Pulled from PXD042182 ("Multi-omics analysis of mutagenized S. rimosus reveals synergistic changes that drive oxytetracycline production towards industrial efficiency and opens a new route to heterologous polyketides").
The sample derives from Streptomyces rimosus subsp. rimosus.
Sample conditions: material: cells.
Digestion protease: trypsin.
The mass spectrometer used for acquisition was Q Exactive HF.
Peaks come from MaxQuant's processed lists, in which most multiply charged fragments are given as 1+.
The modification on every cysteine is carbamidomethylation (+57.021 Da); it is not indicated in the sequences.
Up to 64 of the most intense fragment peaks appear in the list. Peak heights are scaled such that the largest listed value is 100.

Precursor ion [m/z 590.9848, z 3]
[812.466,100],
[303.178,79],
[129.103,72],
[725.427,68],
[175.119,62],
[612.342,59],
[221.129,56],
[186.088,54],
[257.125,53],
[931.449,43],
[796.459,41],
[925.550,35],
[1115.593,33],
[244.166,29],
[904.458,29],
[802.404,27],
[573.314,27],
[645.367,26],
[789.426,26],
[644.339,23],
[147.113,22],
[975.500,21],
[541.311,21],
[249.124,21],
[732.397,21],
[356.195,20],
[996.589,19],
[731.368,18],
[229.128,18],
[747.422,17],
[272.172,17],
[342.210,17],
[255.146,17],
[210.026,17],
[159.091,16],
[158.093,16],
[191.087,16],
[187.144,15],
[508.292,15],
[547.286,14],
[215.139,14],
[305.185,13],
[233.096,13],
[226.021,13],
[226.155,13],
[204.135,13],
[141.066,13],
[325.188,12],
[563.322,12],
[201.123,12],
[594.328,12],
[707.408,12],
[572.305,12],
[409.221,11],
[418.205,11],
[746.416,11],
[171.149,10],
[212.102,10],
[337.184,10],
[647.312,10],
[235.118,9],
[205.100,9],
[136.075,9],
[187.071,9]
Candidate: KPVEGTLAADGSSWKPK
ID confidence: 99%
PTMs: none | Elemental formula: C79H127N21O25 | Monoisotopic mass: 1769.9312 Da | Precursor mass error: +0.8 ppm | Intensity explained: 31% | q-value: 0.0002 | Source protein: L,D-transpeptidase LppS (lppS5, A0ABY3YZW5) | Position in protein: 94-110 | Organism: Streptomyces rimosus | Observed mass: 1769.933 Da
Peaks accounted for: 129.103 [y1-18]; 147.113 [y1]; 159.091 [immonium W]; 226.155 [b2]; 244.166 [y2]; 541.311 [y4-17]; 594.328 [b6-18]; 612.342 [b6]; 645.367 [y5]; 707.408 [b7-18]; 725.427 [b7]; 732.397 [y6]; 789.426 [y7]; 796.459 [b8]; 904.458 [y8]; 975.500 [y9]